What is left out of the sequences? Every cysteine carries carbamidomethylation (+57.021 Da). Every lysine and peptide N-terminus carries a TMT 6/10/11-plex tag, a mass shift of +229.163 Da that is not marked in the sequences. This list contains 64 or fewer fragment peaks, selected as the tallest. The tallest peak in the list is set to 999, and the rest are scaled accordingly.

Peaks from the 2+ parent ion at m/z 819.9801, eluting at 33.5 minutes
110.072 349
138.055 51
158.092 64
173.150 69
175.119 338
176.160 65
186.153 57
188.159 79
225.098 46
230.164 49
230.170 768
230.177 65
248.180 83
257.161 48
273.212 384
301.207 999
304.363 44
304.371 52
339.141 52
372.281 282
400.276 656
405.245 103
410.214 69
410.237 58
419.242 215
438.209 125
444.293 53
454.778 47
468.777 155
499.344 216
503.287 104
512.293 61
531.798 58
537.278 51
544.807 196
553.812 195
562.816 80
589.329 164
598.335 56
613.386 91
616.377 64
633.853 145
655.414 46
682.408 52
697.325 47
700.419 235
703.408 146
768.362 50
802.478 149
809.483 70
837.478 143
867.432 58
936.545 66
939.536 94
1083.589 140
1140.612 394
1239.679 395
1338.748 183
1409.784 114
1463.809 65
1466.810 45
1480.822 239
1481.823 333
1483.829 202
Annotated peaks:
H immonium 110.07
y1-NH3 158.09
y1 175.12
internal SH 225.10
cleaved tag 230.17
y2-NH3 257.16
a1 273.21
b1 301.21
internal GGSH 339.14
a2 372.28
b2 400.28
b7-H2O++ 410.24
b7++ 419.24
y4 444.29
b8++ 468.78
b3 499.34
b9-H2O++ 503.29
b9++ 512.29
b10-H2O++ 553.81
b10++ 562.82
b11-H2O++ 589.33
b11++ 598.34
b5 613.39
y6 616.38
b12++ 633.85
b6-H2O 682.41
b6 700.42
y7 703.41
y8 802.48
a7 809.48
b7 837.48
b8 936.55
y9 939.54
y11 1083.59
y12 1140.61
y13 1239.68
y14 1338.75
Peptide matches:
1. AVVGGSHVSTAAVVR [99%]
Mods: only the fixed ones
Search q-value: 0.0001
Species: Homo sapiens
Neutral mass: 1637.946 Da

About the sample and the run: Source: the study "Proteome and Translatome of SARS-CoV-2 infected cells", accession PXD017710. Sample: Homo sapiens. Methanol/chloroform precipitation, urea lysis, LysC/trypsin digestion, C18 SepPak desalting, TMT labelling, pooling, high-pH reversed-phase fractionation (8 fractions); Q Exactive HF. Protease for the digest: trypsin. Fragmentation was carried out by HCD, with Q Exactive HF as the instrument.